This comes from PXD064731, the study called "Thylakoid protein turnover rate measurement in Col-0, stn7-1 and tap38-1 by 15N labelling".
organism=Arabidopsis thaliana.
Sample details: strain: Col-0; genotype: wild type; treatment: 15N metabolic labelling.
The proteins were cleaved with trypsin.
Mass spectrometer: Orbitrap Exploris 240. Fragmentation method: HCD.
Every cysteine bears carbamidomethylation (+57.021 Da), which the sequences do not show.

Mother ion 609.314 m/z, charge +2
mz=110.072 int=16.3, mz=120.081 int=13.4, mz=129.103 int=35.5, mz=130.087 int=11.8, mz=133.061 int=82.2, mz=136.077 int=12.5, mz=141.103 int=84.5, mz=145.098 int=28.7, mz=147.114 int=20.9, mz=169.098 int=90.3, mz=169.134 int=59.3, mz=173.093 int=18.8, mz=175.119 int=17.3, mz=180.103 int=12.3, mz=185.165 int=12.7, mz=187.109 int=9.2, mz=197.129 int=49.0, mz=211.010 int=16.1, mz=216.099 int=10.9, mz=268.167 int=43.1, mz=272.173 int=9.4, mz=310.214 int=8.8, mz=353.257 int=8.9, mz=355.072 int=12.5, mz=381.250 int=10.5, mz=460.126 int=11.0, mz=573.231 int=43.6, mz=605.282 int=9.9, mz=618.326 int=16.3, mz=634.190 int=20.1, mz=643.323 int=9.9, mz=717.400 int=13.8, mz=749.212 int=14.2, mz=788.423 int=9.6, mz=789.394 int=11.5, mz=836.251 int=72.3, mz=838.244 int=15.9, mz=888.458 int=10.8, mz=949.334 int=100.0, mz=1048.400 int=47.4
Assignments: {"175.12": "y1", "618.33": "y6", "717.40": "y7", "788.42": "y8"}
Likeliest peptide: LDNSAVSEVGAR
Estimated confidence: 0.90
Modified residues: none; Calculated monoisotopic mass: 1216.6048 Da; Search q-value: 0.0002; Stretches of unproven order: L1-S4, S7-A11